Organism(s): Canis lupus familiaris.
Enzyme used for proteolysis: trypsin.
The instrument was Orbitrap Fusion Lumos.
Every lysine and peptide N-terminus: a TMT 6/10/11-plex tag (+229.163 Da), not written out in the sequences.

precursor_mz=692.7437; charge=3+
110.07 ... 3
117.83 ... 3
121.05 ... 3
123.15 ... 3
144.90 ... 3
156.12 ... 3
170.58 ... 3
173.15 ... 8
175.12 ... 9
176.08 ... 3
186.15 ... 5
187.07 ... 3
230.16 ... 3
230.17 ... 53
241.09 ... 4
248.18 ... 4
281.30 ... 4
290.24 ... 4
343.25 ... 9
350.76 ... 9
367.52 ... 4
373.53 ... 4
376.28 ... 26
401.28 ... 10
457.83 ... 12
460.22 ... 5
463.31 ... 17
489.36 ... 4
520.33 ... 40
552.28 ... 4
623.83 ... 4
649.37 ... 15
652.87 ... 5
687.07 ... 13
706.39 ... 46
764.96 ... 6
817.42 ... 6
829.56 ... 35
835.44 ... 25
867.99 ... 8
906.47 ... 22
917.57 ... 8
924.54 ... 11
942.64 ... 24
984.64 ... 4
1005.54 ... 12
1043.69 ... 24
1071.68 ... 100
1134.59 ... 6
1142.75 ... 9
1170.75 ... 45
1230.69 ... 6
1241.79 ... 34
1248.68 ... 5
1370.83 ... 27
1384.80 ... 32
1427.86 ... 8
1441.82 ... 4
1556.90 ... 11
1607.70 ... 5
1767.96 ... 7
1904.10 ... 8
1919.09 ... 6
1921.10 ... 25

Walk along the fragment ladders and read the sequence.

Taking the precursor at m/z 692.7437 with its charge of 3+, we get a neutral mass of 2075.209 Da.

y ladder (C-terminus first), start = water + proton (19.018):
y1 376.28: +357.26 = K(+229.16)
y2 463.31: +87.03 = S
y3 520.33: +57.02 = G
y4 649.37: +129.04 = E
y5 706.39: +57.02 = G
y6 835.44: +129.05 = E
y7 906.47: +71.03 = A
y8 1005.54: +99.07 = V
y9 1134.59: +129.05 = E
Remaining mass between the last y ion and MH+: 941.63 = unidentified residues

Reading the b ions from the N-terminus, with a proton (1.007) as the start:
b1 343.25: +342.24 = L/I with the terminal +229.16
b3 829.56: +486.31 = a gap that may be E + K(+229.16) (this step gives no order)
b4 942.64: +113.08 = L/I
b5 1071.68: +129.04 = E
b6 1170.75: +99.07 = V
b7 1241.79: +71.04 = A
b8 1370.83: +129.04 = E
b9 1427.86: +57.03 = G
b10 1556.90: +129.04 = E
Whole peptide (MH+, less water) minus the last b ion: 501.31 = unidentified residues

Putting the steps together: L[gap 486.31]LEVAEGEGSK. This is not a full sequence. L is written for L/I.

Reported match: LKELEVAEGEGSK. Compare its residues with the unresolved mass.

The gap of 486.31 is K(tmt)E, calculated 486.300.
The peptide's calculated mass is 2075.208 Da.

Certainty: 99%
Ions assigned:
187.07	internal EG
230.17	cleaved tag
343.25	b1
350.76	b2^2
376.28	y1
463.31	y2
520.33	y3
649.37	y4
687.07	prec-17^3
706.39	y5
817.42	y6-18
829.56	b3
835.44	y6
906.47	y7
942.64	b4
1005.54	y8
1043.69	a5
1071.68	b5
1134.59	y9
1142.75	a6
1170.75	b6
1241.79	b7
1370.83	b8
1427.86	b9
1556.90	b10